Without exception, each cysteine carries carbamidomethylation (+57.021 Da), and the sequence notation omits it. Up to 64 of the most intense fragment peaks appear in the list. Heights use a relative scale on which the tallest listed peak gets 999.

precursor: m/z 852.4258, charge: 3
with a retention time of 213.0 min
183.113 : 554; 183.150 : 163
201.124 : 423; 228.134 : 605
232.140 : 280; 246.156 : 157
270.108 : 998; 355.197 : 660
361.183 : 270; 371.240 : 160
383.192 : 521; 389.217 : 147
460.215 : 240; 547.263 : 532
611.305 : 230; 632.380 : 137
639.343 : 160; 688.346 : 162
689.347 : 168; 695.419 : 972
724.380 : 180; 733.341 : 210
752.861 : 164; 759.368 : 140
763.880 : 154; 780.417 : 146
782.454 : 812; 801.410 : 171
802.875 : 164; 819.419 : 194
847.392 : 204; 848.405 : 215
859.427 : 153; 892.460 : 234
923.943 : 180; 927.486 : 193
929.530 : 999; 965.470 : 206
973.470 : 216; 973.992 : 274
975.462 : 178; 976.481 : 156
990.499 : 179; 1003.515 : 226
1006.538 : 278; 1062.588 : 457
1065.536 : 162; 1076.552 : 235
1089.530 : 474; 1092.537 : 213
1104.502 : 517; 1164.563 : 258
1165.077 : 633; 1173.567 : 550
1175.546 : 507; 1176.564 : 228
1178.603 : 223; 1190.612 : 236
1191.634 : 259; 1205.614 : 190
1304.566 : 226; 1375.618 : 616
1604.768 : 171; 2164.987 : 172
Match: LNPGDIVELTKAEAEQNWWEGR
Conf.: 99%
Modifications: none
Chemical formula: C113H171N31O37
Precursor error: +4.0 ppm
Intensity explained: 37%
Precursor neutral mass: 2554.256 Da
Order not fixed by the main ion series: L1-N2, P3-I6, T10-K11, G21-R22
Assigned peaks:
183.113 : 554 unknown; 183.150 : 163 unknown
201.124 : 423 unknown; 228.134 : 605 b2
232.140 : 280 y2; 246.156 : 157 unknown
270.108 : 998 int. PGD; 355.197 : 660 unknown
361.183 : 270 y3; 371.240 : 160 unknown
383.192 : 521 int. PGDI; 389.217 : 147 unknown
460.215 : 240 unknown; 547.263 : 532 y4
611.305 : 230 int. PGDIVE; 632.380 : 137 unknown
639.343 : 160 unknown; 688.346 : 162 unknown
689.347 : 168 unknown; 695.419 : 972 unknown
724.380 : 180 unknown; 733.341 : 210 y5
752.861 : 164 unknown; 759.368 : 140 unknown
763.880 : 154 unknown; 780.417 : 146 unknown
782.454 : 812 unknown; 801.410 : 171 unknown
802.875 : 164 y13^2; 819.419 : 194 unknown
847.392 : 204 y6; 848.405 : 215 unknown
859.427 : 153 y14^2; 892.460 : 234 unknown
923.943 : 180 y15^2; 927.486 : 193 unknown
929.530 : 999 unknown; 965.470 : 206 unknown
973.470 : 216 y16^2; 973.992 : 274 unknown
975.462 : 178 y7; 976.481 : 156 unknown
990.499 : 179 unknown; 1003.515 : 226 unknown
1006.538 : 278 unknown; 1062.588 : 457 unknown
1065.536 : 162 unknown; 1076.552 : 235 unknown
1089.530 : 474 b19-NH3^2; 1092.537 : 213 unknown
1104.502 : 517 y8; 1164.563 : 258 y20^2
1165.077 : 633 unknown; 1173.567 : 550 unknown
1175.546 : 507 y9; 1176.564 : 228 unknown
1178.603 : 223 unknown; 1190.612 : 236 unknown
1191.634 : 259 unknown; 1205.614 : 190 unknown
1304.566 : 226 y10; 1375.618 : 616 y11
1604.768 : 171 y13; 2164.987 : 172 unknown

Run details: The origin of the sample is Homo sapiens. Sample conditions: material: colon mucosa biopsy; clinical group: rheumatoid arthritis, gastrointestinal healthy; method: label-free LC-MS/MS, Q Exactive Plus, positive DDA. The enzyme used for digestion was trypsin. Fragmentation: HCD.